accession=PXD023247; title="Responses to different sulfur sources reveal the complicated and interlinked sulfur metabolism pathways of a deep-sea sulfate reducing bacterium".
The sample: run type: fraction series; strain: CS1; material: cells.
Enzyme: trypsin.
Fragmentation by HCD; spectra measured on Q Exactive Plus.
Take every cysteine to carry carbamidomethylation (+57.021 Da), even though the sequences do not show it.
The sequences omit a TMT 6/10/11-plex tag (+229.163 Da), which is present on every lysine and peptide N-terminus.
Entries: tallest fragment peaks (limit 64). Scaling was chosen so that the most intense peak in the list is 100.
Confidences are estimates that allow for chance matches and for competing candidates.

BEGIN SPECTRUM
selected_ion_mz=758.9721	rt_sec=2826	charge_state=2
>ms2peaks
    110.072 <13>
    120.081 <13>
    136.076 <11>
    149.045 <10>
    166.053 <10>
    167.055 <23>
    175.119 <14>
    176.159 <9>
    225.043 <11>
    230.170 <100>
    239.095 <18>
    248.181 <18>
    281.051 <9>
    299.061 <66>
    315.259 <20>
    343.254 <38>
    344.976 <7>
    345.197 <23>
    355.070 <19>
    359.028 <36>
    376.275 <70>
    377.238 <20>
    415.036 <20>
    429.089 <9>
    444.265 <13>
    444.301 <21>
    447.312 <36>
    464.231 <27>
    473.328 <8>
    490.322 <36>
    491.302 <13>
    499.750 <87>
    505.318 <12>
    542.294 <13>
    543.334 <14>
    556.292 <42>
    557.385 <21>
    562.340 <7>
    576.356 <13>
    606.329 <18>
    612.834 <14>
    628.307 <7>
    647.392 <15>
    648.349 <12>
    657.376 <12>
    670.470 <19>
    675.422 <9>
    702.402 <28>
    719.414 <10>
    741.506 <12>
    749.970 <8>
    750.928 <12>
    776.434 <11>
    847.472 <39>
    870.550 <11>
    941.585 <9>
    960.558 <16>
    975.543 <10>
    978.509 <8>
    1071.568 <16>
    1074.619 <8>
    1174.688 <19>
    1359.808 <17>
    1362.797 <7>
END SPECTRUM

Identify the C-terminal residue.
Lysine, written K.

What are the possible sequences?
ITILAEAAEK
Probability correct: 99%
Also possible: none close

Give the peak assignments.
230.170 (whole tag), 315.259 (a1), 343.254 (b1), 376.275 (y1), 444.301 (b2), 505.318 (y2), 557.385 (b3), 576.356 (y3), 647.392 (y4), 670.470 (b4), 741.506 (b5), 749.970 (precursor-H2O^2+), 776.434 (y5), 847.472 (y6), 870.550 (b6), 941.585 (b7), 960.558 (y7), 1174.688 (y9)
Apparently also in the isolation window: DVVNWLDAK (2+, m/z 759.44): 444.265 (b2), 447.312 (y2), 543.334 (b3), 562.340 (y3), 657.376 (b4), 675.422 (y4), 975.543 (y6), 1071.568 (b7), 1074.619 (y7)